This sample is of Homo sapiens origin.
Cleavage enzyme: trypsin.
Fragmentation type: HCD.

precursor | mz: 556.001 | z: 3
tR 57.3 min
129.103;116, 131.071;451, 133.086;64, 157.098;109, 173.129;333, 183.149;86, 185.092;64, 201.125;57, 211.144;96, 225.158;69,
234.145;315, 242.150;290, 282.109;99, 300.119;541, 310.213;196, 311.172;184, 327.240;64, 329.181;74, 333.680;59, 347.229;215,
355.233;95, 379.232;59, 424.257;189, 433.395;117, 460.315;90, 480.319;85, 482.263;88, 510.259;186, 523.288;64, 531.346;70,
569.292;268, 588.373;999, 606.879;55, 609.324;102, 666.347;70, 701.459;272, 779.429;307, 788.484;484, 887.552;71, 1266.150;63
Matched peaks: 234.15 y(2) +SK, 347.23 y(3) +I, 460.32 y(4) +L, 531.35 y(5) +A, 588.37 y(6) +G, 701.46 y(7) +I, 788.48 y(8) +S, 887.55 y(9) +V, 157.10 b(2) +VG, 569.29 b(6), 666.35 b(7) +P, 779.43 b(8) +L, 129.10 a(2), 173.13 int. SI-CO, 183.15 int. IP-CO, 185.09 int. PS, 201.13 int. SI, 211.14 int. IP, 242.15 int. IGA, 282.11 int. PSD-H2O, 300.12 int. PSD, 310.21 int. PLV, 329.18 int. SIGA, 355.23 int. IGAL, 510.26 int. PSDPL, 609.32 int. PSDPLV
Peptide call: VGIPSDPLVSIGALISK
Est. probability: 99%
Next best: nothing close
Mods: none | Calculated mass: 1664.9713 Da | Taxon: Homo sapiens | Order not fixed by the main ion series: V1-G2, I3-D6, S16-K17